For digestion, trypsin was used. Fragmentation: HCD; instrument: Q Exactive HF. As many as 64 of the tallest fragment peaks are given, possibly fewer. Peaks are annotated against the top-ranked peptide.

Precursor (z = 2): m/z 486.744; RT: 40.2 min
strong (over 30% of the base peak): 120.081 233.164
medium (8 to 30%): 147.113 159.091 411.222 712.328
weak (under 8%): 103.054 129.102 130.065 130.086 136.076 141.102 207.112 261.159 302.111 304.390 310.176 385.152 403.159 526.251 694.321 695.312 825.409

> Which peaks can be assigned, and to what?
147.113 y1 +K
310.176 y2 +Y
411.222 y3 +T
526.251 y4 +D
712.328 y5 +W
825.409 y6 +L
261.159 b2 +FL
129.102 y1-H2O
130.086 y1-NH3
694.321 y5-H2O
233.164 a2
302.111 WD internal
385.152 WDT-H2O internal
403.159 WDT internal
120.081 Imm-F
136.076 Imm-Y
159.091 Imm-W

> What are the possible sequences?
{"FLWDTYK": "99%"}

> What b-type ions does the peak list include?
b2.

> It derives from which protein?
PCI domain-containing protein (PCOR1329_LOCUS43059, A0ABN9TZS1, Prorocentrum cordatum), residues 152 to 158.

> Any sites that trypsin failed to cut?
Missed sites: 0.

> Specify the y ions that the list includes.
y1, y2, y3, y4, y5 and y6.